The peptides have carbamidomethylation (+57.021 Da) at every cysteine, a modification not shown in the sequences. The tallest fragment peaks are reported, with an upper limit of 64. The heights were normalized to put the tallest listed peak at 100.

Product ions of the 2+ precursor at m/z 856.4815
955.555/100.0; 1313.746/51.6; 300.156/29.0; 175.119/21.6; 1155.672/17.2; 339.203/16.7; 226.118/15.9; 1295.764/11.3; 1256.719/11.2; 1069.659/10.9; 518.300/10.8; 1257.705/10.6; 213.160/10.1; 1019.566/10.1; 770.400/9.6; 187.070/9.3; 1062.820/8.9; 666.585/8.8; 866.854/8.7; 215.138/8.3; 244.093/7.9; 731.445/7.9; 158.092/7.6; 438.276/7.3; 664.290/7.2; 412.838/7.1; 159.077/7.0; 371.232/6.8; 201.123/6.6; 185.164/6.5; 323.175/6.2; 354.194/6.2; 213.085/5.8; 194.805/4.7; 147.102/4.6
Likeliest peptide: ADLVGTSLPQLVTLER
Confidence: 0.99
Modified residues: none
Chemical formula: C75H130N20O25
Share of listed intensity explained: 69%
Cleavages seen: 8 of 15
From protein: Developmental regulator flbA (MMYC01_208962, A0A175VRL4)
Protein's organism: Madurella mycetomatis
Neutral mass: 1710.948 Da
Ion assignments:
175.119,y1
518.300,y4
955.555,y8
1155.672,y10
1256.719,y11
1313.746,y12
187.070,b2
300.156,b3
158.092,y1-NH3
159.077,a2
185.164,LV-CO internal
201.123,SL internal
213.160,LV internal
215.138,TL internal
226.118,PQ internal
339.203,LPQ internal

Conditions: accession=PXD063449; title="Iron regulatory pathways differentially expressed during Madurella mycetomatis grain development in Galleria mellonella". Organism: Madurella mycetomatis. Sample conditions: strain: MM55; material: mycelia; treatment: iron limitation; time: 7 days; medium: iron-deplete yeast nitrogen base with glucose and glutamine, pH 6.5; extract: SDS lysate, FASP tryptic digest. Proteolysis was carried out with trypsin. Acquired on Q Exactive with HCD.